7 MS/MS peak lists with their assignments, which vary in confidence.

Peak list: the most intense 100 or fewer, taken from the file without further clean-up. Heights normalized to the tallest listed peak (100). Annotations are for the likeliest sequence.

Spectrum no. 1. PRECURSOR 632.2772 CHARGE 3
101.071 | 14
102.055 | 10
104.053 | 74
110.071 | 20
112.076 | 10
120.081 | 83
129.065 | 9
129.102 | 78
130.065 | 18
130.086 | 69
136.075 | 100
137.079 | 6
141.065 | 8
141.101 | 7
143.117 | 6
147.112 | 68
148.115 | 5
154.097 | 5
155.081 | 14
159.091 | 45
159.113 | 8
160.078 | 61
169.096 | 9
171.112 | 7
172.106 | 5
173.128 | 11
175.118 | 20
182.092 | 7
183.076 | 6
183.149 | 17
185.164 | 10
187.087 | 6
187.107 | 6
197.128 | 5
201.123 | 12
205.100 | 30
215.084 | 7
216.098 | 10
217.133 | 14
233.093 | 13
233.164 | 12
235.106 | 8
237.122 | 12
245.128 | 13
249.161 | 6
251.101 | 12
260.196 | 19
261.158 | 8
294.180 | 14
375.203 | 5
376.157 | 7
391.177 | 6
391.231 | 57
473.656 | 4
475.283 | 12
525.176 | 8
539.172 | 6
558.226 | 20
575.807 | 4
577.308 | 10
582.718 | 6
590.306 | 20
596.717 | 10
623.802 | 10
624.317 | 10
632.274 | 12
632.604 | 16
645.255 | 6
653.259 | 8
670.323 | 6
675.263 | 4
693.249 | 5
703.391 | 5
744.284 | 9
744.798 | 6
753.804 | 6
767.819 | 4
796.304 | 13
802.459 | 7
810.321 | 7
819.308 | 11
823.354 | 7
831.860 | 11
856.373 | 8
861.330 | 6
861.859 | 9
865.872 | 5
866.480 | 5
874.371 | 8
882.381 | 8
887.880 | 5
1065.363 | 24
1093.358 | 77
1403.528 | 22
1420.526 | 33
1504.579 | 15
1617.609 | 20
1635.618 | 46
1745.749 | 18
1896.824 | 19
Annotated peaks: 101.071 -> imm. Q; 102.055 -> imm. E; 104.053 -> imm. M; 129.102 -> y1-H2O; 130.086 -> y1-NH3; 136.075 -> imm. Y; 137.079 -> imm. Y 13C; 147.112 -> y1; 148.115 -> y1 13C; 159.091 -> imm. W; 205.100 -> a2; 215.084 -> b2-H2O; 216.098 -> internal TN; 233.093 -> b2; 260.196 -> y2; 475.283 -> y4; 590.306 -> y5; 632.274 -> parent+++; 632.604 -> parent+++ 13C; 653.259 -> b5; 703.391 -> y6; 802.459 -> y7; 823.354 -> y13-NH3++; 831.860 -> y13++; 882.381 -> y14++; 1065.363 -> a8; 1093.358 -> b8; 1420.526 -> b11; 1617.609 -> b13-H2O; 1635.618 -> b13; 1745.749 -> y14-H2O
First choice: MTYEQWSEVIDTNLK and a calcium ion in place of two protons (+37.947 Da), position not fixed by the fragments
Confidence: 0.90

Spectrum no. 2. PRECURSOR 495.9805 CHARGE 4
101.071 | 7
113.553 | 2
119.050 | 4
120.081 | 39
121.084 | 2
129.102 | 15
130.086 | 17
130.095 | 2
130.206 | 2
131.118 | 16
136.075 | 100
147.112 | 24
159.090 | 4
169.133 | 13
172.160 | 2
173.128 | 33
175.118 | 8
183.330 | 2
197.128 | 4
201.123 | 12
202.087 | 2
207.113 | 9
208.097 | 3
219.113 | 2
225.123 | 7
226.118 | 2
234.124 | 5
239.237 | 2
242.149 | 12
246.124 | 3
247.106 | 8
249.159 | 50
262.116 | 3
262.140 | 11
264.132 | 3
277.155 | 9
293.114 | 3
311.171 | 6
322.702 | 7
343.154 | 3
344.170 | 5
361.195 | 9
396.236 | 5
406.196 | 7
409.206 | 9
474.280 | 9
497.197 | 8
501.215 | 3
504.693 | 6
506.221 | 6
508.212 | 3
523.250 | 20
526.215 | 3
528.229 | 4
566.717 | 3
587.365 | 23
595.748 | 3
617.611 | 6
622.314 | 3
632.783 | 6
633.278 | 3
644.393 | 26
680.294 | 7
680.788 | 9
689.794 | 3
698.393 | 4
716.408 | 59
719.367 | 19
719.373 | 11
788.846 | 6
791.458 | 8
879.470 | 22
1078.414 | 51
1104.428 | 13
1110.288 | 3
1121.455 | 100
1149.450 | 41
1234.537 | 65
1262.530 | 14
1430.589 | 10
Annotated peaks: 101.071 -> imm. Q; 120.081 -> imm. F; 121.084 -> imm. F 13C; 129.102 -> y1-H2O; 130.086 -> y1-NH3; 136.075 -> imm. Y; 147.112 -> y1; 225.123 -> b2-NH3; 242.149 -> b2; 262.140 -> y2; 311.171 -> internal PVN; 409.206 -> y3; 506.221 -> y4-NH3; 523.250 -> y4; 622.314 -> y5; 680.294 -> y12-H2O++; 680.788 -> y12-NH3++; 719.373 -> y6; 788.846 -> y14++; 1078.414 -> b9; 1121.455 -> a10; 1149.450 -> b10; 1234.537 -> a11; 1262.530 -> b11
First choice: LQYAQDTYGAIPVNFDK with a calcium ion in place of two protons (+37.947 Da); the site is not settled
Confidence: 0.90

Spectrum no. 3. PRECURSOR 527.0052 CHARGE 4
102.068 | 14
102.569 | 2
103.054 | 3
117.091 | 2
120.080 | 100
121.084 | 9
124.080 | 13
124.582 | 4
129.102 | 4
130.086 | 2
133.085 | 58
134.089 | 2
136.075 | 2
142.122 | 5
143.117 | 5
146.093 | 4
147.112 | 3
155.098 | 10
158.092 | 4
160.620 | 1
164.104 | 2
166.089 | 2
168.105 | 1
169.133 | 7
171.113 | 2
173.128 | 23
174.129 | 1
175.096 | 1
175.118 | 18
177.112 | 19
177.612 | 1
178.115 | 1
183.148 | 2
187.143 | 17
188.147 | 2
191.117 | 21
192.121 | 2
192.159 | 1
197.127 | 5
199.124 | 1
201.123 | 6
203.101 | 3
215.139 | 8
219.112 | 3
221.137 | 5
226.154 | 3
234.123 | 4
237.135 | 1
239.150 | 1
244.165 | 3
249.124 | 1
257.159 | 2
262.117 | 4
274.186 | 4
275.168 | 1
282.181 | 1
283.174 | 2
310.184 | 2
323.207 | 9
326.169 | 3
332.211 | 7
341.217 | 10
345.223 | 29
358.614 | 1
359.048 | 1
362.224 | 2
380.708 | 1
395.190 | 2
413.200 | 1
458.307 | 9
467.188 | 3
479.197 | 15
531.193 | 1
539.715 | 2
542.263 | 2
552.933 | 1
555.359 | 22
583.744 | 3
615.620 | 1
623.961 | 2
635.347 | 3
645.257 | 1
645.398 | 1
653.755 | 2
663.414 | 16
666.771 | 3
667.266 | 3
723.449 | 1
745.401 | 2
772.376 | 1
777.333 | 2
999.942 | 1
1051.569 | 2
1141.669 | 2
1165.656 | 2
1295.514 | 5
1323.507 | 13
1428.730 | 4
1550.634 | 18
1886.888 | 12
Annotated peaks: 120.080 -> imm. F; 121.084 -> imm. F 13C; 143.117 -> internal AV-CO; 158.092 -> y1-NH3; 171.113 -> internal AV; 175.118 -> y1; 191.117 -> a2; 192.121 -> a2 13C; 219.112 -> b2; 249.124 -> internal FT; 257.159 -> y2-NH3; 274.186 -> y2; 282.181 -> internal PLA; 345.223 -> y3; 458.307 -> y4; 555.359 -> y5; 1295.514 -> a11; 1323.507 -> b11; 1550.634 -> b13; 1886.888 -> y16
First choice: AFTENDFALFEINPLAVR plus a calcium ion in place of two protons (+37.947 Da), site not determined
Confidence: 0.40
Other contenders: other (confidence 0.60)

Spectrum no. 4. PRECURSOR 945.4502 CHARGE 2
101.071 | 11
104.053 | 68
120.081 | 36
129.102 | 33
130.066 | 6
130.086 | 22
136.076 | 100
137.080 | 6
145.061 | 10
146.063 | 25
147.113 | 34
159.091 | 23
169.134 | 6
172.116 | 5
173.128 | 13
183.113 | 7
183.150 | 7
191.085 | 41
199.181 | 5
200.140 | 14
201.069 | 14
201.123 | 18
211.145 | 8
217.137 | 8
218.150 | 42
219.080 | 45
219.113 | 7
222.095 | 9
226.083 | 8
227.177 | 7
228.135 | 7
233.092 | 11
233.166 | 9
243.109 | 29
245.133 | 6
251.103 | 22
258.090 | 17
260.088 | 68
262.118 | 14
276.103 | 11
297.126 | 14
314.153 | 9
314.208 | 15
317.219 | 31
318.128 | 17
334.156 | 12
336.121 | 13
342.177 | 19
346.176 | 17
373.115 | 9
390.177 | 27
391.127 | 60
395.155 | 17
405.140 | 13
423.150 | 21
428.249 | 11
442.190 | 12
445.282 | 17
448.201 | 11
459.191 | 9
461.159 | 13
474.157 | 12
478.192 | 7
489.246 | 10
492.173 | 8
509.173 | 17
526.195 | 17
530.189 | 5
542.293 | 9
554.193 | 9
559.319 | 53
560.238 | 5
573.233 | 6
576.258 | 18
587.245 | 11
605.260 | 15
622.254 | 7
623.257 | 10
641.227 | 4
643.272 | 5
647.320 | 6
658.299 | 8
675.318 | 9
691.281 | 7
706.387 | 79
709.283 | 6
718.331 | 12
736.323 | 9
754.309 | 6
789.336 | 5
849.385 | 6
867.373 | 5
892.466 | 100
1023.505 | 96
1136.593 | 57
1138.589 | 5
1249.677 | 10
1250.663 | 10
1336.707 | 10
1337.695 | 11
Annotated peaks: 101.071 -> imm. Q; 104.053 -> imm. M; 120.081 -> imm. F; 129.102 -> y1-H2O; 130.086 -> y1-NH3; 136.076 -> imm. Y; 137.080 -> imm. Y 13C; 145.061 -> internal SG; 147.113 -> y1; 159.091 -> imm. W; 191.085 -> a2; 199.181 -> internal LL-CO; 200.140 -> y2-H2O; 201.069 -> b2-H2O; 201.123 -> y2-NH3; 217.137 -> internal LM-CO; 218.150 -> y2; 219.080 -> b2; 227.177 -> internal LL; 228.135 -> internal QV; 233.092 -> internal YS-H2O; 243.109 -> internal NQ; 245.133 -> internal LM; 251.103 -> internal YS; 258.090 -> b3-H2O; 260.088 -> internal SGD; 262.118 -> internal FN; 276.103 -> b3; 314.208 -> internal SLL; 317.219 -> y3; 318.128 -> internal MW; 334.156 -> internal WF; 336.121 -> internal GDY; 342.177 -> internal NQV; 373.115 -> b4-H2O; 390.177 -> internal FNQ; 391.127 -> b4; 423.150 -> internal SGDY; 428.249 -> y4-NH3; 445.282 -> y4; 448.201 -> internal WFN; 489.246 -> internal FNQV; 526.195 -> a5; 542.293 -> y5-NH3; 554.193 -> b5; 559.319 -> y5; 576.258 -> internal WFNQ; 641.227 -> b6; 706.387 -> y6; 754.309 -> b7; 849.385 -> b8-H2O; 892.466 -> y7; 1023.505 -> y8; 1136.593 -> y9; 1249.677 -> y10; 1336.707 -> y11
First choice: MSGDYSLLMWFNQVAK
Confidence: 0.75
Other contenders: other (confidence 0.25)

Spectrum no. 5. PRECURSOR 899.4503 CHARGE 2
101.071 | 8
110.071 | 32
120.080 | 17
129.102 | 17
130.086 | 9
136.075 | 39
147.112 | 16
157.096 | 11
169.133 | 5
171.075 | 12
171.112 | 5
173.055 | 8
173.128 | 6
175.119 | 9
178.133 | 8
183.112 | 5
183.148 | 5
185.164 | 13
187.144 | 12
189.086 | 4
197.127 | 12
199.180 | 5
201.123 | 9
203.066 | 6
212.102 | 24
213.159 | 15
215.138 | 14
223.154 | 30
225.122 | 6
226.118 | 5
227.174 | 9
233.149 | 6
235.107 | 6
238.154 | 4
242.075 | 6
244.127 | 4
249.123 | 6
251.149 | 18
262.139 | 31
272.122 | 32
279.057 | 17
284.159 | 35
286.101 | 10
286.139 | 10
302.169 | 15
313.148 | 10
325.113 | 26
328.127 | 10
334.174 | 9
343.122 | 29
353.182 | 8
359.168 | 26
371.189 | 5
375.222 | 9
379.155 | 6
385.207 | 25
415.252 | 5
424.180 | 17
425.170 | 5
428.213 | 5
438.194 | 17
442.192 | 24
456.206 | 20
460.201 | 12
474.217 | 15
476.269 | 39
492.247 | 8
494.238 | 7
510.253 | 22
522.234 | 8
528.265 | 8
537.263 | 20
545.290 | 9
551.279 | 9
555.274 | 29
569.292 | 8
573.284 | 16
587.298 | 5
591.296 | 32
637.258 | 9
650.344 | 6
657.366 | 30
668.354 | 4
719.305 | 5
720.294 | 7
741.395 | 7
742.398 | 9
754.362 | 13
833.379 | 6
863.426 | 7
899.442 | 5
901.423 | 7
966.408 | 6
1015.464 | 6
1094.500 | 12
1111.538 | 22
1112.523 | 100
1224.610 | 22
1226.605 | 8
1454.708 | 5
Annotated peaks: 120.080 -> imm. F; 129.102 -> a2; 130.086 -> y1-NH3; 136.075 -> imm. Y; 147.112 -> y1; 157.096 -> b2; 244.127 -> a3; 262.139 -> y2; 272.122 -> b3; 284.159 -> internal STI-H2O; 302.169 -> internal STI; 359.168 -> internal PNF; 375.222 -> y3; 415.252 -> internal STIL; 442.192 -> b5-H2O; 460.201 -> b5; 476.269 -> y4; 522.234 -> internal PNFY; 545.290 -> a6; 555.274 -> b6-H2O; 573.284 -> b6; 591.296 -> y5; 637.258 -> internal PNFYN(+0.98); 668.354 -> b7-H2O; 754.362 -> y6; 899.442 -> parent++; 901.423 -> y7; 1015.464 -> y8; 1094.500 -> y9-H2O; 1112.523 -> y9
First choice: VGDSTILPNFYN(+0.98)TLDK
Confidence: 0.99
Molecular formula: C81H124N18O28; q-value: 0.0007

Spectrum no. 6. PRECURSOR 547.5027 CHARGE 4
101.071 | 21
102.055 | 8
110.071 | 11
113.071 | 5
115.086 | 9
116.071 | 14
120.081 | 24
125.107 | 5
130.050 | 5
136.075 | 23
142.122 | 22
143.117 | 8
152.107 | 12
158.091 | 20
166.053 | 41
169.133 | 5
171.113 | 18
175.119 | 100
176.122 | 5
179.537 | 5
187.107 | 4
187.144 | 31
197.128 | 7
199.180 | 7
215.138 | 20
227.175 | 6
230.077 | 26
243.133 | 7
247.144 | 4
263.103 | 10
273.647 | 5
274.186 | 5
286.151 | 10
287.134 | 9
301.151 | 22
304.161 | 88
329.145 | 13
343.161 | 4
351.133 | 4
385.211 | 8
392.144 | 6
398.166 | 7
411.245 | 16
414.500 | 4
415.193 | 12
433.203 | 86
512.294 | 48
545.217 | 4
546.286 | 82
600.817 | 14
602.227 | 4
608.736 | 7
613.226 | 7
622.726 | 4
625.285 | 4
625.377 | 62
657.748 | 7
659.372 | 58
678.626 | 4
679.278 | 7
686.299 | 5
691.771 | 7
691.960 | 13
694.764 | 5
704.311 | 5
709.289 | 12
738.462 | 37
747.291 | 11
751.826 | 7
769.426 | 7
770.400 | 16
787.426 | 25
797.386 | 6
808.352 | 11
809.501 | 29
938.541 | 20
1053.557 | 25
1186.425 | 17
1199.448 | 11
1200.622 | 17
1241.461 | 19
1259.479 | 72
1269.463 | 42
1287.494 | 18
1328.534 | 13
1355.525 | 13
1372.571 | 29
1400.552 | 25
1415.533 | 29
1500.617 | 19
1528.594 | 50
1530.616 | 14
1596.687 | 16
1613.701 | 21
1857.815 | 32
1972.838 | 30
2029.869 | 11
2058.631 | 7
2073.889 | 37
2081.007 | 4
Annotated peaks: 101.071 -> imm. Q; 102.055 -> imm. E; 136.075 -> imm. Y; 158.091 -> y1-NH3; 175.119 -> y1; 176.122 -> y1 13C; 187.144 -> a2; 197.128 -> b2-H2O; 199.180 -> internal LL-CO; 215.138 -> b2; 227.175 -> internal LL; 230.077 -> internal DN; 243.133 -> internal LE; 273.647 -> y4++; 286.151 -> y2-H2O; 287.134 -> y2-NH3; 304.161 -> y2; 385.211 -> y6-H2O++; 415.193 -> y3-H2O; 433.203 -> y3; 659.372 -> y5; 769.426 -> y6-H2O; 770.400 -> y6-NH3; 787.426 -> y6; 1186.425 -> b10; 1259.479 -> a11; 1269.463 -> b11-H2O; 1287.494 -> b11; 1400.552 -> b12; 1500.617 -> a13; 1528.594 -> b13; 1857.815 -> y15; 1972.838 -> y16; 2073.889 -> y17
First choice: LTDNDYQSPNTLQLLEER with a calcium ion in place of two protons (+37.947 Da); the site is not settled
Confidence: 0.90

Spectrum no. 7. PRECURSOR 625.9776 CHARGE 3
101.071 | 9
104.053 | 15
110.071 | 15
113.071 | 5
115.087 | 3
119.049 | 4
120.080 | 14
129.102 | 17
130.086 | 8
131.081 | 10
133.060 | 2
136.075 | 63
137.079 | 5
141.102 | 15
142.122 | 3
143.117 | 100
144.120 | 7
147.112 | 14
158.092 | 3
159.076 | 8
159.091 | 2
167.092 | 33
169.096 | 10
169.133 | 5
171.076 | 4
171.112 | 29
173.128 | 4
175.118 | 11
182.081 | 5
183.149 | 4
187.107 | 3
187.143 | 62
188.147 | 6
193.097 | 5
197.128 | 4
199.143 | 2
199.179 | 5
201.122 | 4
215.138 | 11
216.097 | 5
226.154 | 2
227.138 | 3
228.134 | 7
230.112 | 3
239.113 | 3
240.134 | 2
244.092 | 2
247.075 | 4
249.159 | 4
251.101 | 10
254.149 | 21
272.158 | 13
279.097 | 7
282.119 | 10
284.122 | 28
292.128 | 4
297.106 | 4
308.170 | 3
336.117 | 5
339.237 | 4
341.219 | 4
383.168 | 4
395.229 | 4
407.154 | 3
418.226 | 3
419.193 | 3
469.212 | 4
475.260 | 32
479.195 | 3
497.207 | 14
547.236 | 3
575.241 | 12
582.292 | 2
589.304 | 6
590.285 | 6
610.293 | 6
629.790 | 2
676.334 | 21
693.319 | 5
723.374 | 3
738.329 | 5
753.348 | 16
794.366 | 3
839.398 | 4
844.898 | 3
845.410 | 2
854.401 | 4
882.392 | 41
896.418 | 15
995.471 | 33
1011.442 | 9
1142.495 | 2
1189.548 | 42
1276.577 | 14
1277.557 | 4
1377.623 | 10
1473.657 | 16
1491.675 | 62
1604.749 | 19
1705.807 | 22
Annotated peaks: 101.071 -> imm. Q; 110.071 -> imm. H; 136.075 -> imm. Y; 137.079 -> imm. Y 13C; 143.117 -> a2; 144.120 -> a2 13C; 158.092 -> y1-NH3; 171.112 -> b2; 175.118 -> y1; 187.143 -> internal IT-CO; 188.147 -> internal IT-CO 13C; 197.128 -> internal IT-H2O; 215.138 -> internal IT; 216.097 -> internal NT; 228.134 -> internal IN; 230.112 -> internal TQ; 251.101 -> internal YD-CO; 254.149 -> b3-H2O; 272.158 -> b3; 279.097 -> internal YD; 282.119 -> internal SH(+57.02); 308.170 -> internal H(+57.02)I; 475.260 -> y4; 497.207 -> internal NTSH(+57.02); 590.285 -> y5; 629.790 -> y10-H2O++; 753.348 -> y6; 794.366 -> y13-NH3++; 844.898 -> y14-NH3++; 882.392 -> y7; 995.471 -> y8; 1189.548 -> y9; 1276.577 -> y10; 1377.623 -> y11; 1473.657 -> y12-H2O; 1491.675 -> y12; 1604.749 -> y13; 1705.807 -> y14
First choice: GITINTSH(+57.02)IEYDTQAR
Confidence: 0.85
Other contenders: other (confidence 0.15)
Molecular formula: C79H126N24O29; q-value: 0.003

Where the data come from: The sample was digested using trypsin. Mass spectrometer: Q Exactive. Charge deconvolution was applied to those fragments whose charge was readable.